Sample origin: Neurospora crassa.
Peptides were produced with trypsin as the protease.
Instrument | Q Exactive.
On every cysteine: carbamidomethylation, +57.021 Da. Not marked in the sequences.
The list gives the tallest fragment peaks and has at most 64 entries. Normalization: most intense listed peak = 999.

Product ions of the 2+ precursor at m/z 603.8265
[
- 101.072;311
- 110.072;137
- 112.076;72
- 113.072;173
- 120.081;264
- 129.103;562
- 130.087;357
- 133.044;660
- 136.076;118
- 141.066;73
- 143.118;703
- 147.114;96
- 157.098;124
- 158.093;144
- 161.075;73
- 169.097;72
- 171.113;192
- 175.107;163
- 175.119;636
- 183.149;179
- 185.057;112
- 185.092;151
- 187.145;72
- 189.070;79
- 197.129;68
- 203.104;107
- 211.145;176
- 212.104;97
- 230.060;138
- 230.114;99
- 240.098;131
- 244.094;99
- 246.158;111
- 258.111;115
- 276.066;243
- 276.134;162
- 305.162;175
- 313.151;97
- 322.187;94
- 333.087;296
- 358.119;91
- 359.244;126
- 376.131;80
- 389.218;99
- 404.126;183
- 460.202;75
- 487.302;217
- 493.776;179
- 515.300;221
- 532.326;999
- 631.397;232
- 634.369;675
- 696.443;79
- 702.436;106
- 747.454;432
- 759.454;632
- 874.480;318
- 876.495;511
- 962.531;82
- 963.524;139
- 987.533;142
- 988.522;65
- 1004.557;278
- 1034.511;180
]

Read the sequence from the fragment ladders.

The 2+ precursor at m/z 603.8265 corresponds to a neutral mass of 1205.638 Da.

We read the y series from the C-terminus, starting from water plus a proton (19.018):
y1 175.119: +156.101 = R
y2 246.158: +71.039 = A
y3 359.244: +113.086 = L/I
y4 487.302: +128.058 = Q
y5 634.369: +147.067 = F
y6 747.454: +113.085 = L/I
y7 876.495: +129.041 = E
y8 1004.557: +128.062 = Q
Delta mass, final y ion to intact peptide (MH+): 202.09 = a gap that may be A + M, or T + T (this step gives no order)

Reading the b ions from the N-terminus, with a proton (1.007) as the start:
b2 203.104: +202.097 = a gap that may be A + M, or T + T (this step gives no order)
b4 460.202: +257.098 = a gap that may be A + W, or C(+57.02) + P, or E + Q (this step gives no order)

Sequence with mass gaps: [202.097]QELFQLAR. L stands for leucine or isoleucine, which have the same mass.

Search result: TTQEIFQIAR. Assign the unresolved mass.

202.097 Da is TT, whose residues add up to 202.095.
Whole peptide: calculated 1205.640 Da, measured 1205.638.

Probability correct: 99%
Assignments: 175.119 y1+, 246.158 y2+, 359.244 y3+, 487.302 y4+, 634.369 y5+, 747.454 y6+, 876.495 y7+, 1004.557 y8+, 203.104 b2+, 460.202 b4+, 158.093 y1-NH3+, 987.533 y8-NH3+, 493.776 y8-H2O++, 185.092 b2-H2O+, 313.151 b3-H2O+, 175.107 a2+, 389.218 IFQ internal, 101.072 Q immonium, 120.081 F immonium